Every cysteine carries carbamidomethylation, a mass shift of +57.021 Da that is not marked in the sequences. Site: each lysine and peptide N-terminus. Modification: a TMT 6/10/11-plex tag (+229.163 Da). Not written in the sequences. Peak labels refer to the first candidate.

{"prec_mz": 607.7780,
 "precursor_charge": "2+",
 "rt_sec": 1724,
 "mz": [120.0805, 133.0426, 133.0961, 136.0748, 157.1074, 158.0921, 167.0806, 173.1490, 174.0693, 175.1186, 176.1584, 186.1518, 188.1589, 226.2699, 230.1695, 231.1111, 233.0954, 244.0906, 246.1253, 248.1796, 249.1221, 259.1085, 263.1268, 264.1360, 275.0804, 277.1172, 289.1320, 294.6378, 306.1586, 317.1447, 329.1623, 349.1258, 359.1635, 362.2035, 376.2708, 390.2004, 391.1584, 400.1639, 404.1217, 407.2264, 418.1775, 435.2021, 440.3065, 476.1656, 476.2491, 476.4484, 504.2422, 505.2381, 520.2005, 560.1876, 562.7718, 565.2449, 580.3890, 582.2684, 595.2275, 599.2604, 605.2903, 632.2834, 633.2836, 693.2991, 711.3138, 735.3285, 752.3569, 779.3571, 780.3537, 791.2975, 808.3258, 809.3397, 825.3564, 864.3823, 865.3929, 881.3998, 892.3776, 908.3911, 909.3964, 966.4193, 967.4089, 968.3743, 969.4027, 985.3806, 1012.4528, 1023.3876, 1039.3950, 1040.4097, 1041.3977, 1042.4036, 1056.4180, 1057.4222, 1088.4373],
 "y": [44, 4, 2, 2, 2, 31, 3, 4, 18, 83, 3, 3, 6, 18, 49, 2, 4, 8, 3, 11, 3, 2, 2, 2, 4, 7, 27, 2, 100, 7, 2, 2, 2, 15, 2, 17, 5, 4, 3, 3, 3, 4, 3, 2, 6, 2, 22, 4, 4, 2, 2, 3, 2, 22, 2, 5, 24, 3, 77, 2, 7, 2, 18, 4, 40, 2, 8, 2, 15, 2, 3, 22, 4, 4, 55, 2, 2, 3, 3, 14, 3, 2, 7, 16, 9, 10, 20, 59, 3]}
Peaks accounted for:
175.1186  y_1
306.1586  y_2
435.2021  y_3
582.2684  y_4
711.3138  y_5
825.3564  y_6
390.2004  b_1
504.2422  b_2
633.2836  b_3
780.3537  b_4
909.3964  b_5
157.1074  y_1-18
158.0921  y_1-17
289.1320  y_2-17
418.1775  y_3-17
565.2449  y_4-17
693.2991  y_5-18
808.3258  y_6-17
892.3776  b_5-17
362.2035  a_1
476.2491  a_2
605.2903  a_3
752.3569  a_4
881.3998  a_5
599.2604  precursor-17^2
244.0906  internal NE
249.1221  internal EF-28
259.1085  internal EF-18
277.1172  internal EF
391.1584  internal NEF
520.2005  internal NEFE
120.0805  imm(F)
133.0426  imm(C(cam))
230.1695  cleaved tag
Match: CNEFEMR (prob. 0.99)
Calculated mass: 1213.5423 Da | Precursor mass error: -0.7 ppm | Explained intensity: 71% | Protein match: 1-phosphatidylinositol 4,5-bisphosphate phosphodiesterase gamma-1 (PLCG1, P19174) | Protein positions: 646-652 | Organism: Homo sapiens | Precursor neutral mass: 1213.541 Da | Order not shown by the fragments: none

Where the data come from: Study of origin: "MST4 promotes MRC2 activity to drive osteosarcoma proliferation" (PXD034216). The sample is from Homo sapiens. Sample details: strain: SaOS-2; material: osteosarcoma cells; tmt mix: MST4 overexpression and empty vector control, three replicates each. The protease used was trypsin. The spectra come from Orbitrap Fusion, and fragmentation was by HCD.